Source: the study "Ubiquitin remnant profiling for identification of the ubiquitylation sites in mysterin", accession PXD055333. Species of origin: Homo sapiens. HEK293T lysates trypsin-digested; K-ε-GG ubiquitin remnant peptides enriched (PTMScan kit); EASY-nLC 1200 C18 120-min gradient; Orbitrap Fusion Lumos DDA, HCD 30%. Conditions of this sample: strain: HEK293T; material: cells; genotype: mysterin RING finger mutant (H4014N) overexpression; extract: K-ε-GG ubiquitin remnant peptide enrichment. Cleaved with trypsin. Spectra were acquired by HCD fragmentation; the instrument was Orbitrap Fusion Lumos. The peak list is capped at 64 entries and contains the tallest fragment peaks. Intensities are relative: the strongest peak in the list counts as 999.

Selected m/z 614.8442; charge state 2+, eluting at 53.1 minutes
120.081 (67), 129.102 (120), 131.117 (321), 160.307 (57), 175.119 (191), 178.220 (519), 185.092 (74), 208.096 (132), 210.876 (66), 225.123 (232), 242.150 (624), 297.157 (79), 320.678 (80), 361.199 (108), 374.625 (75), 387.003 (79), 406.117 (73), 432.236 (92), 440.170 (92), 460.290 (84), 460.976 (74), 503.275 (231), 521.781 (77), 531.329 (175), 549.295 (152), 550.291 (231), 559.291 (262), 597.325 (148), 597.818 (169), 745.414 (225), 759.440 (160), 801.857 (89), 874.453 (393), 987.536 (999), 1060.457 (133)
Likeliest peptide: LQLEK(gg)AAWR (secure, 99%)
Mass error: +1.2 ppm
Matched intensity: 49%
Bond coverage: 7 of 8
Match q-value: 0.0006
Protein match: Ubiquitin carboxyl-terminal hydrolase 48 (USP48, Q86UV5)
Taxon: Homo sapiens
Interpreted peaks: y1 at 175.119, b2-NH3 at 225.123, b2 at 242.150, y2 at 361.199, y3 at 432.236, y4 at 503.275, y8-H2O++ at 549.295, y5 at 745.414, y6 at 874.453, y7 at 987.536